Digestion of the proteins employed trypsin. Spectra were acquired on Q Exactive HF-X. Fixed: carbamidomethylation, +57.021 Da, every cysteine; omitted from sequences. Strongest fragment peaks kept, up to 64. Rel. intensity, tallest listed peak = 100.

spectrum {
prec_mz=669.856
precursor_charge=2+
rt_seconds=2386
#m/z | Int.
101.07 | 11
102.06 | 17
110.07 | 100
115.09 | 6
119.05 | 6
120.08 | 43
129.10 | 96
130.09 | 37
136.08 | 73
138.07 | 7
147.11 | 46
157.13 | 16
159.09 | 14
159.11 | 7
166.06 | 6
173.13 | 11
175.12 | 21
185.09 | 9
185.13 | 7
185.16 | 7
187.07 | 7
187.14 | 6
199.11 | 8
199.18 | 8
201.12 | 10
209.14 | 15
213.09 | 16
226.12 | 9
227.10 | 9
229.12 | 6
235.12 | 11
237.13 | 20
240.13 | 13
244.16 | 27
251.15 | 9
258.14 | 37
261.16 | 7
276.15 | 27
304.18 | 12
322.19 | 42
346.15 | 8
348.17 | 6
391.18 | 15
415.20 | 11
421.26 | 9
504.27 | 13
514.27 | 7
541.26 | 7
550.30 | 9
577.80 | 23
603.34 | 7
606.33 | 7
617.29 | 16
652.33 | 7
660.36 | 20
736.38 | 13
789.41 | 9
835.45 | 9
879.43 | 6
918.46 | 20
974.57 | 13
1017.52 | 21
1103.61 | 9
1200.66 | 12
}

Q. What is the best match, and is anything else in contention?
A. {"ALHVEWVIDEK": "firm"}

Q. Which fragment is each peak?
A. 110.07 (Imm-H) | 129.10 (y1-18) | 147.11 (y1) | 322.19 (b3) | 258.14 (y2-18) | 130.09 (y1-17) | 276.15 (y2) | 577.80 (y9^2+) | 1017.52 (y8) | 237.13 (int HV) | 918.46 (y7) | 102.06 (Imm-E) | 157.13 (a2) | 391.18 (y3) | 209.14 (int HV-28) | 159.09 (Imm-W) | 504.27 (y4) | 736.38 (b6) | 304.18 (b3-18) | 415.20 (int VEW) | 201.12 (int VE-28) | 789.41 (y6) | 550.30 (b5) | 421.26 (b4) | 251.15 (int LH) | 835.45 (b7) | 603.34 (y5) | 185.13 (b2) | 514.27 (int VEWV) | 229.12 (int VE)

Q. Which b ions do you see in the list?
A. b2, b3, b4, b5, b6 and b7.